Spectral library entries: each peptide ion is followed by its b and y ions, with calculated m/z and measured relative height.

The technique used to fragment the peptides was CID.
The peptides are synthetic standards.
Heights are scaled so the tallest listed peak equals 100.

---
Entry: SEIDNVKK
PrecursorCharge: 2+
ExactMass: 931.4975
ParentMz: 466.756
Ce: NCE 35
peak_list:
  147.113: 35.0  # y1
  217.082: 15.0  # b2
  244.663: 2.0  # y4++
  275.208: 5.0  # y2
  302.177: 31.0  # y5++
  330.166: 24.0  # b3
  358.719: 100.0  # y6++
  374.276: 13.0  # y3
  393.703: 7.0  # b7++
  423.240: 8.0  # y7++
  445.193: 31.0  # b4
  488.319: 5.0  # y4
  559.236: 11.0  # b5
  603.346: 93.0  # y5
  658.304: 4.0  # b6
  716.430: 21.0  # y6
  786.399: 11.0  # b7

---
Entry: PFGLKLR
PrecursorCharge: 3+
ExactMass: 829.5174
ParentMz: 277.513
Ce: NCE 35
peak_list:
  144.605: 3.0  # y2++
  175.119: 9.0  # y1
  208.653: 2.0  # y3++
  245.128: 3.0  # b2
  265.195: 2.0  # y4++
  272.168: 14.0  # b5++
  288.203: 35.0  # y2
  293.705: 21.0  # y5++
  302.150: 10.0  # b3
  328.710: 3.0  # b6++
  367.240: 100.0  # y6++
  415.234: 7.0  # b4
  416.298: 7.0  # y3

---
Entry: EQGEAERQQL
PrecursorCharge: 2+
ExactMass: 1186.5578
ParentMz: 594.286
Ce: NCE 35
peak_list:
  258.108: 24.1  # b2
  260.160: 14.8  # y2
  315.130: 7.4  # b3
  337.185: 1.9  # y5++
  372.704: 3.7  # y6++
  388.219: 13.0  # y3
  400.680: 13.0  # b7++
  437.225: 7.4  # y7++
  444.173: 24.1  # b4
  464.710: 25.9  # b8++
  465.736: 27.8  # y8++
  515.210: 51.9  # b5
  528.739: 100.0  # b9++
  529.765: 53.7  # y9++
  544.320: 85.2  # y4
  644.252: 3.7  # b6
  673.363: 35.2  # y5
  744.400: 44.4  # y6
  800.353: 9.3  # b7
  873.442: 3.7  # y7
  928.412: 14.8  # b8
  930.464: 31.5  # y8
  1058.522: 1.9  # y9

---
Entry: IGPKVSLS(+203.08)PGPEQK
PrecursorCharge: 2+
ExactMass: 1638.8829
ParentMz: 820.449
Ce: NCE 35
peak_list:
  275.171: 9.0  # y2
  396.261: 14.0  # b4
  495.329: 33.0  # b5
  501.267: 7.0  # y4
  541.808: 1.0  # b9++
  558.288: 4.0  # y5
  573.288: 2.0  # y9++
  582.361: 14.0  # b6
  618.845: 43.0  # b11++
  655.341: 100.0  # y6
  683.367: 3.0  # b12++
  686.870: 2.0  # y11++
  695.445: 44.0  # b7
  735.396: 25.0  # y12++
  747.396: 4.0  # b13++
  763.907: 18.0  # y13++
  945.452: 26.0  # y7
  985.556: 15.0  # b8
  1058.536: 9.0  # y8
  1082.609: 2.0  # b9
  1139.631: 3.0  # b10
  1145.568: 36.0  # y9
  1244.637: 15.0  # y10
  1365.726: 12.0  # b12
  1469.785: 1.0  # y12
  1493.785: 2.0  # b13

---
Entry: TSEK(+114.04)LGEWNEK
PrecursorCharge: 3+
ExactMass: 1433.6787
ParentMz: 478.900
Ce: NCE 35
peak_list:
  147.113: 3.0  # y1
  189.087: 12.0  # b2
  276.155: 4.0  # y2
  280.637: 26.0  # b4++
  288.642: 10.0  # y4++
  318.130: 5.0  # b3
  337.179: 19.0  # b5++
  353.164: 3.0  # y5++
  365.690: 9.0  # b6++
  381.674: 22.0  # y6++
  390.198: 25.0  # y3
  430.211: 33.0  # b7++
  438.217: 61.0  # y7++
  523.251: 12.0  # b8++
  559.285: 100.0  # y8++
  560.267: 36.0  # b4
  576.278: 44.0  # y4
  580.273: 6.0  # b9++
  623.807: 51.0  # y9++
  644.794: 17.0  # b10++
  667.323: 23.0  # y10++
  673.352: 20.0  # b5
  705.320: 15.0  # y5
  730.373: 7.0  # b6
  762.342: 40.0  # y6
  859.416: 3.0  # b7
  875.426: 14.0  # y7

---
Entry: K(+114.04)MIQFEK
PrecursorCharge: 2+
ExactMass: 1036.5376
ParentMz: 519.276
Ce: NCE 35
peak_list:
  147.113: 1.0  # y1
  276.155: 11.0  # y2
  374.186: 30.0  # b2
  423.224: 38.0  # y3
  446.223: 1.0  # b6++
  487.270: 44.0  # b3
  551.282: 37.0  # y4
  615.328: 16.0  # b4
  664.366: 100.0  # y5
  762.397: 16.0  # b5
  795.407: 21.0  # y6
  891.439: 27.0  # b6

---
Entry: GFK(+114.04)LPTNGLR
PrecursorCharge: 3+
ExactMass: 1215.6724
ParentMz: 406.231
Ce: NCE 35
peak_list:
  175.119: 3.0  # y1
  205.097: 31.0  # b2
  224.121: 1.0  # b3++
  230.137: 3.0  # y4++
  280.663: 3.0  # b4++
  288.203: 6.0  # y2
  329.188: 50.0  # y6++
  345.224: 10.0  # y3
  379.713: 19.0  # b6++
  385.730: 29.0  # y7++
  436.735: 3.0  # b7++
  447.235: 24.0  # b3
  459.267: 22.0  # y4
  465.246: 5.0  # b8++
  506.799: 100.0  # y8++
  521.788: 3.0  # b9++
  560.319: 29.0  # b4
  580.333: 6.0  # y9++
  657.372: 9.0  # b5
  758.420: 3.0  # b6

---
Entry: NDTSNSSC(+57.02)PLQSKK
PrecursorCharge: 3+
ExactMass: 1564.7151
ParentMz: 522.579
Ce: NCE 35
peak_list:
  230.077: 14.0  # b2
  331.125: 3.0  # b3
  350.721: 3.0  # y6++
  430.737: 3.0  # y7++
  474.253: 5.0  # y8++
  490.298: 4.0  # y4
  517.769: 2.0  # y9++
  574.790: 10.0  # y10++
  618.306: 42.0  # y11++
  619.232: 7.0  # b6
  668.830: 100.0  # y12++
  700.435: 5.0  # y6
  710.312: 2.0  # b13++
  726.343: 16.0  # y13++

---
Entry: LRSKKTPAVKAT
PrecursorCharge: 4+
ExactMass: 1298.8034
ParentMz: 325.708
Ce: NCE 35
peak_list:
  120.066: 4.8  # y1
  191.103: 3.2  # y2
  209.637: 4.8  # y4++
  238.826: 4.8  # b6+++
  243.163: 3.2  # b4++
  245.155: 1.6  # y5++
  270.192: 3.2  # b2
  271.176: 19.0  # b7+++
  293.682: 23.8  # y6++
  294.855: 93.7  # b8+++
  307.211: 44.4  # b5++
  315.203: 100.0  # y9+++
  319.198: 25.4  # y3
  344.205: 11.1  # y7++
  357.735: 11.1  # b6++
  370.577: 9.5  # b10+++
  394.256: 55.6  # b11+++
  396.247: 4.8  # y11+++
  406.261: 4.8  # b7++
  408.253: 3.2  # y8++
  418.266: 69.8  # y4
  441.780: 23.8  # b8++
  485.319: 4.8  # b4
  489.303: 12.7  # y5
  491.314: 9.5  # b9++
  555.361: 4.8  # b10++
  586.356: 4.8  # y6
  613.414: 1.6  # b5

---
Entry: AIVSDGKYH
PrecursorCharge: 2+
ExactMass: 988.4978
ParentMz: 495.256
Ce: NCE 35
peak_list:
  156.077: 4.0  # y1
  185.128: 21.0  # b2
  284.197: 10.0  # b3
  310.145: 2.0  # y5++
  319.140: 4.0  # y2
  353.661: 9.0  # y6++
  371.229: 4.0  # b4
  403.196: 100.0  # y7++
  447.235: 3.0  # y3
  459.738: 10.0  # y8++
  486.256: 14.0  # b5
  504.257: 11.0  # y4
  543.277: 2.0  # b6
  619.283: 24.0  # y5
  671.372: 4.0  # b7
  706.315: 74.0  # y6
  805.384: 60.0  # y7
  834.436: 11.0  # b8